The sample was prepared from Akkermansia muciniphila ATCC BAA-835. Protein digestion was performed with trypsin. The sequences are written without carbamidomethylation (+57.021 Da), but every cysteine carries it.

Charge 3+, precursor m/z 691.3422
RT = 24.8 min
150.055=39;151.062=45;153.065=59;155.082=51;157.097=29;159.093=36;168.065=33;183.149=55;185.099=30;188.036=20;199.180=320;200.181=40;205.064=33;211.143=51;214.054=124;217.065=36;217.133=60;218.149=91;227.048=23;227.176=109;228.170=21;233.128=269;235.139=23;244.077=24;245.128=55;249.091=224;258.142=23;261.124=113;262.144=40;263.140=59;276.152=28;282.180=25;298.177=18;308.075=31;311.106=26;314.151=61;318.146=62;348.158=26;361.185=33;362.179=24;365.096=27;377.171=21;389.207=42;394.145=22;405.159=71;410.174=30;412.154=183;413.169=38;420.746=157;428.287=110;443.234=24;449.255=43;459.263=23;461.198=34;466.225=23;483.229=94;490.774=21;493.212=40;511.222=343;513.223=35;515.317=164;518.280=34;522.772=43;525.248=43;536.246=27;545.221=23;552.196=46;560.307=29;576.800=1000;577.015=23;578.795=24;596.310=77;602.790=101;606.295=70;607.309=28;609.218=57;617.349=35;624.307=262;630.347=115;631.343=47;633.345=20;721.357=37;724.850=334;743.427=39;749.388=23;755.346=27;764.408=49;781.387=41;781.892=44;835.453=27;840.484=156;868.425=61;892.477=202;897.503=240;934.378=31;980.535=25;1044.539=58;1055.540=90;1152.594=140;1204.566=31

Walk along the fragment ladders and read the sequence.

Precursor neutral mass is 2071.005 Da (m/z 691.3422, charge state 3+).

For the y series, read from the C-terminus and start from water plus a proton (19.018):
y2 218.149: +199.131 = a gap that may be A + K (this step gives no order)
y4 428.287: +210.138 = a gap that may be L/I + P (this step gives no order)
y5 515.317: +87.030 = S
y6 630.347: +115.030 = D
y7 743.427: +113.080 = L/I
y8 840.484: +97.057 = P
y9 897.503: +57.019 = G
y10 1044.539: +147.036 = M(+15.99)
y11 1204.566: +160.027 = C(+57.02)
Mass difference, last y ion to MH+: 867.45 = a gap (residues unknown)

b ladder as read from the N-terminus, with a proton (1.007) as the base:
b2 249.091: +248.084 = a gap that may be M(+15.99) + T (this step gives no order)
b3 412.154: +163.063 = Y
b4 511.222: +99.068 = V
b5 624.307: +113.085 = L/I
b6 721.357: +97.050 = P
b7 868.425: +147.068 = F

That gives [gap 248.084]YVLPFCM(+15.99)GPLDS[gap 210.138][gap 199.131]; these steps do not settle the rest. Each L may be isoleucine.

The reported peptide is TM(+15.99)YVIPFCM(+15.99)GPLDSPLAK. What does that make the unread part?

The gap of 248.084 is TM(+15.99), calculated 248.083.
The gap of 210.138 is PL, calculated 210.137.
The gap of 199.131 is AK, calculated 199.132.
Calculated mass 2070.983 Da; observed 2071.005 Da.

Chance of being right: 0.90
Marked peaks: 218.149 [y2+], 249.091 [b2+], 282.180 [int PLA], 298.177 [int SPL], 348.158 [b3-CH4SO+], 365.096 [int CM(+15.99)G], 394.145 [b3-H2O+], 405.159 [int PFC], 410.174 [int M(+15.99)YV], 412.154 [b3+], 420.746 [y8++], 428.287 [y4+], 449.255 [y9++], 483.229 [a4+], 490.774 [y10-CH4SO++], 493.212 [b4-H2O+], 511.222 [b4+], 515.317 [y5+], 522.772 [y10++], 552.196 [int PFCM(+15.99)], 560.307 [b5-CH4SO+], 596.310 [a5+], 602.790 [y11++], 606.295 [b5-H2O+], 609.218 [int PFCM(+15.99)G], 624.307 [b5+], 630.347 [y6+], 721.357 [b6+], 724.850 [y13++], 743.427 [y7+], 749.388 [y14-CH4SO++], 781.387 [y14++], 781.892 [y14++ iso1], 840.484 [y8+], 868.425 [b7+], 897.503 [y9+], 980.535 [y10-CH4SO+], 1044.539 [y10+], 1204.566 [y11+]